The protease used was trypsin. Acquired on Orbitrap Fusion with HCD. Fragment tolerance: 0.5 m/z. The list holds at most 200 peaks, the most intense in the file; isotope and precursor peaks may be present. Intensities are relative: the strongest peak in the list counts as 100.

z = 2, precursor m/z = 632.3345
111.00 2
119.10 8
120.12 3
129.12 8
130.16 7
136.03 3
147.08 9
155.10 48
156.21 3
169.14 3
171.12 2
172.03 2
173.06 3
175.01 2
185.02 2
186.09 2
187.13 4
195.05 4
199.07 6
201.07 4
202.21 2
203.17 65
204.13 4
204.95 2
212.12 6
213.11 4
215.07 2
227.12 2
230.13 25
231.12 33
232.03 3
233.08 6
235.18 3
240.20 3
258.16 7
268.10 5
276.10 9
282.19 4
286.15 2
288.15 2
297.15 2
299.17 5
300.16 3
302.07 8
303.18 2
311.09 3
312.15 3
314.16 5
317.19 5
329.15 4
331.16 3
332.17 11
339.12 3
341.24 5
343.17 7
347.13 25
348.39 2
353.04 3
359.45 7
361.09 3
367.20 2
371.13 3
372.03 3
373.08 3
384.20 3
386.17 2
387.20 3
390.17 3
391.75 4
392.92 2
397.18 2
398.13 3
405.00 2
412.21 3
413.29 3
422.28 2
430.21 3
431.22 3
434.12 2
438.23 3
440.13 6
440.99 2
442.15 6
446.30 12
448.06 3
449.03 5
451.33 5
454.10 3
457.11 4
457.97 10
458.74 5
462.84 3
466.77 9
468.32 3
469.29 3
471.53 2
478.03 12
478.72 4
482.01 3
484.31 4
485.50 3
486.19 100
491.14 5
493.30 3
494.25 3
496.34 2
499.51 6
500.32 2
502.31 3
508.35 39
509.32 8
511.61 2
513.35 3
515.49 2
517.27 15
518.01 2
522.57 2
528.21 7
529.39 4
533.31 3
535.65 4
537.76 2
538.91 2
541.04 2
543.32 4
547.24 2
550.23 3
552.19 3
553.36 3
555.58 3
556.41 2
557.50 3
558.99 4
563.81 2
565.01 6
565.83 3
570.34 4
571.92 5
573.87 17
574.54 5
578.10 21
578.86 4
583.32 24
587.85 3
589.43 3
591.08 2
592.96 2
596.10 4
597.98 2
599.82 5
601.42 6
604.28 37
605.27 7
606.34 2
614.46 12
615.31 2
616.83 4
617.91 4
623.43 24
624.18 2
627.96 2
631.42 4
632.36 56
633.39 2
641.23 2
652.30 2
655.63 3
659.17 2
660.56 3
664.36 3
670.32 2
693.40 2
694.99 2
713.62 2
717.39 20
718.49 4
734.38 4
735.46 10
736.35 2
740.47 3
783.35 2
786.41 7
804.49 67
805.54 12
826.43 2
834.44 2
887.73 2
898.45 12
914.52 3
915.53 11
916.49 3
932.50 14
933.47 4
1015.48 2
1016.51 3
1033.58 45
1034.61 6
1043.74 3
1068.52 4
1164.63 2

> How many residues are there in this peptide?
It has 12 residues.

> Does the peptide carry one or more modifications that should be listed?
Nope.

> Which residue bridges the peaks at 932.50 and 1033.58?
The gap amounts to 101.08; the matching residue is threonine (T) at residue mass 101.05.

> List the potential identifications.
VMTQSLSAVAEK [secure]

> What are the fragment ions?
y8 804.49, a2 203.17, y10 1033.58, y10-H2O++ 508.35, y6 604.28, b2 231.12, y3 347.13, p-H2O++ 623.43, y7 717.39, y11-H2O++ 573.87, y5 517.27, y9 932.50, y4 446.30, y8 13C 805.54, b3 332.17, y9-NH3 915.53, y9-H2O++ 457.97, y2 276.10, y1 147.08, y9++ 466.77, y8-H2O 786.41, y6 13C 605.27, y10 13C 1034.61, b3-H2O 314.16, y7 13C 718.49, y9 13C 933.47, y9-NH3 13C 916.49, y9-H2O 914.52, b5 547.24, y11 1164.63

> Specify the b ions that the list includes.
b2, b3 and b5.

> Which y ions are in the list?
y1, y2, y3, y4, y5, y6, y7, y8, y9, y10 and y11.

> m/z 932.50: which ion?
Ion: y9. m/z: 932.50. Corresponds to the last 9 residues (QSLSAVAEK), charge 1+.

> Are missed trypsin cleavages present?
The peptide contains none.